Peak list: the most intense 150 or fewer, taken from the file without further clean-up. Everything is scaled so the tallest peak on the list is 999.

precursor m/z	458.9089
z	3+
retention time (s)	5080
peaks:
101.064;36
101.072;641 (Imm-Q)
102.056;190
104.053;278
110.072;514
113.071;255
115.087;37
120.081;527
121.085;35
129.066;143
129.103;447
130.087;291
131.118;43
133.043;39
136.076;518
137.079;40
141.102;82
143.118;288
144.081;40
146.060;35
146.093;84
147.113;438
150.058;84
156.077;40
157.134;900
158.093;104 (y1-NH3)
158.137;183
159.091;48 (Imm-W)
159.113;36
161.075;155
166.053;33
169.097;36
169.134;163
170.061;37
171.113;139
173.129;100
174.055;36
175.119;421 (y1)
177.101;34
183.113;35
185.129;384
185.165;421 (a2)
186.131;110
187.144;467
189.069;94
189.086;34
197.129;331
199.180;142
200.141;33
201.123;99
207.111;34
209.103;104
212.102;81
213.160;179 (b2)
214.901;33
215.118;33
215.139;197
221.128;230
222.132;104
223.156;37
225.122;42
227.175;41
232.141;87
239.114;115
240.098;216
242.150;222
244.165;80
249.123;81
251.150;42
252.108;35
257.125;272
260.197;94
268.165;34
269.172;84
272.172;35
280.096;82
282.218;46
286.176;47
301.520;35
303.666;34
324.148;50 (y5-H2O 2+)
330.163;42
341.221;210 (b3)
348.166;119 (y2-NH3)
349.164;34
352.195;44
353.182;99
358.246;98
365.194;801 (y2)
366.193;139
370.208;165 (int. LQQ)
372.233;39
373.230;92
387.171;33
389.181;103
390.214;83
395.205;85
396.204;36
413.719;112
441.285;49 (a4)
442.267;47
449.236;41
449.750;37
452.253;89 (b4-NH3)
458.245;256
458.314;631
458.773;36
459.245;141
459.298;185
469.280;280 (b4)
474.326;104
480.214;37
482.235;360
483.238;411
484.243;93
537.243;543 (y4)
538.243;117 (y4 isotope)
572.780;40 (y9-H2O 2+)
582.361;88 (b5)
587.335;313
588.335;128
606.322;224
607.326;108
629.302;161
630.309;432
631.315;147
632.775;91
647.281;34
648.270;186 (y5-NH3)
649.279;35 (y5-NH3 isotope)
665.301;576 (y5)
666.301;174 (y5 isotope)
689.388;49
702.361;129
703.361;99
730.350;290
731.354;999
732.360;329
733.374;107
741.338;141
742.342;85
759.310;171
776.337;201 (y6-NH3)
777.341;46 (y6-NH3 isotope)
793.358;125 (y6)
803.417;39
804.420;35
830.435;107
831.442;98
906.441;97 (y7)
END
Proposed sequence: VLQQLQQGDW(+3.99)R
ID confidence: fairly confident, 90%
PTMs: oxidation to kynurenine on W10
Elemental formula: C59H95N19O19
Theoretical neutral mass: 1373.7052 Da
Measured neutral mass: 1373.705 Da

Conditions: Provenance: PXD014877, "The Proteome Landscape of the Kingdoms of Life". A survey of the proteomes of about 100 taxonomically diverse organisms from all kingdoms of life (bacteria, archaea, protists, fungi, plants, animals), measured with one standardized workflow using a microstructured chromatography column. Eukaryotic digests were split into 8 high-pH reversed-phase fractions, while prokaryotes were measured as single runs. The data are used to compare proteome composition across species and to train peptide property prediction. Protein digestion was performed with trypsin. Instrument = Q Exactive; fragmentation = HCD.